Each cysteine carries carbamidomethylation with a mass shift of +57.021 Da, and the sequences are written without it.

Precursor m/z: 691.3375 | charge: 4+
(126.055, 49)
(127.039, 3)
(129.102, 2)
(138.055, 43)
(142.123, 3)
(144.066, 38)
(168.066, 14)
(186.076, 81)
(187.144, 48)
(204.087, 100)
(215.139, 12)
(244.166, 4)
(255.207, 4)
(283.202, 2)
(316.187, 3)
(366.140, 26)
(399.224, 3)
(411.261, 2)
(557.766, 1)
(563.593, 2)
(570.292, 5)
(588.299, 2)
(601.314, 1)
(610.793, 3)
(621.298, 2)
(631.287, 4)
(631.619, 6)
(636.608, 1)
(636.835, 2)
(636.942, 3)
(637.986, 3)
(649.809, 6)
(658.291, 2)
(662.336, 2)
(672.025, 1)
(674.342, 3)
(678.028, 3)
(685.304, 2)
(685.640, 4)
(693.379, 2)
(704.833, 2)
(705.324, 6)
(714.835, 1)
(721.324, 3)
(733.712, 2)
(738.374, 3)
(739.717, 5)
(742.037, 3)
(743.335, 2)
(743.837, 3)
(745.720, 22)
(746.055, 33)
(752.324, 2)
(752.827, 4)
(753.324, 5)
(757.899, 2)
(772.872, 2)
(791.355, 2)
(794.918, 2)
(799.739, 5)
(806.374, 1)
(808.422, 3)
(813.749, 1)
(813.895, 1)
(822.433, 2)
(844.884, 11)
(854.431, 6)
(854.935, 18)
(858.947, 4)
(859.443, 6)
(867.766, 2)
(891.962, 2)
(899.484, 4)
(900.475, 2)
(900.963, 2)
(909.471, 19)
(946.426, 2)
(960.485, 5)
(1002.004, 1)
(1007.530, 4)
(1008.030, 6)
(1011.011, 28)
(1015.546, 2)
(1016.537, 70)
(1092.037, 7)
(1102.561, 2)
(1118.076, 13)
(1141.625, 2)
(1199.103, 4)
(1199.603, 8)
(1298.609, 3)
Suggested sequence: TITTTEIMNKPEETAKPK with O-linked sugar of composition HexNAc2Hex2 (+730.264 Da); the site is not settled
Estimated confidence: 90%
Other possibilities: n/a
Precursor neutral mass: 2761.321 Da
Fragment matches: 244.17: y2, 899.48: y8, 1141.63: y10, 636.84: y11^2+, 693.38: y12^2+, 757.90: y13^2+, 808.42: y14^2+, 858.95: y15^2+, 909.47: y16^2+, 215.14: b2, 316.19: b3, 129.10: y1-H2O, 900.96: y16-NH3^2+, 399.22: b4-H2O, 187.14: a2, 138.06: oxonium HexNAc fragment, 144.07: oxonium HexNAc fragment, 168.07: oxonium HexNAc-2H2O, 186.08: oxonium HexNAc-H2O, 204.09: oxonium HexNAc, 366.14: oxonium HexHexNAc, 678.03: Y0^3+, 745.72: Y1^3+, 1016.54: Y0^2+, 1118.08: Y1^2+, 746.06: Y1^3+ isotope, 859.44: y15^2+ isotope

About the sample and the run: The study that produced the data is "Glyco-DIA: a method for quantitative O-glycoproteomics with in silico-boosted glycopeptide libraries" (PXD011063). Species: Homo sapiens. The sample: material: serum; depletion: top 12 abundant proteins depleted; extract: Jacalin lectin enrichment (T/Tn glycopeptides), high-pH fractionated. enzyme=trypsin. Note that the data were acquired on Orbitrap Fusion with HCD fragmentation.